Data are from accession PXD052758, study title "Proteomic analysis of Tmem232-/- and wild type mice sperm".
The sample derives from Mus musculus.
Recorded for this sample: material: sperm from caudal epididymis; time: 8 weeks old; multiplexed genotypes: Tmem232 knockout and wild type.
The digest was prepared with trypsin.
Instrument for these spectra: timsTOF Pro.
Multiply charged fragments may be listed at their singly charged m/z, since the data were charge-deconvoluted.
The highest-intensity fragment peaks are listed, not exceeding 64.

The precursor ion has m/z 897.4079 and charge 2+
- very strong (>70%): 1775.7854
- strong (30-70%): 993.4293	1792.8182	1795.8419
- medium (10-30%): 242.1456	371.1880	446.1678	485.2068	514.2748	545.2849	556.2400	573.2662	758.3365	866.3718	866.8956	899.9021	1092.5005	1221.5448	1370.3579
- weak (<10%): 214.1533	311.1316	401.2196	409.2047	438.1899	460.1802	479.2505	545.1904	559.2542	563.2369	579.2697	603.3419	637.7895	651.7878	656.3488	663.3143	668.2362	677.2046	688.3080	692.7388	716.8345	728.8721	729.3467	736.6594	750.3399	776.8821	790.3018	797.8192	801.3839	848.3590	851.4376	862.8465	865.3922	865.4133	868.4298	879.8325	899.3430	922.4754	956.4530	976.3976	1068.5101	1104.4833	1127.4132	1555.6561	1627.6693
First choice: QLEMAEVQDSNMEAAK [90%]
Elemental formula: C72H120N20O29S2
Theoretical neutral mass: 1792.7971 Da
Precursor mass error: +2.3 ppm
Intensity explained: 26%
Peak identities: 214.15 [a2], 242.15 [b2], 371.19 [b3], 446.17 [internal NMEA], 485.21 [b4-NH3], 556.24 [b5-NH3], 573.27 [b5], 637.79 [y12-H2O²⁺], 663.31 [y6], 750.34 [y7], 801.38 [b7], 848.36 [y8-NH3], 976.40 [y9-NH3], 993.43 [y9], 1092.50 [y10], 1221.54 [y11]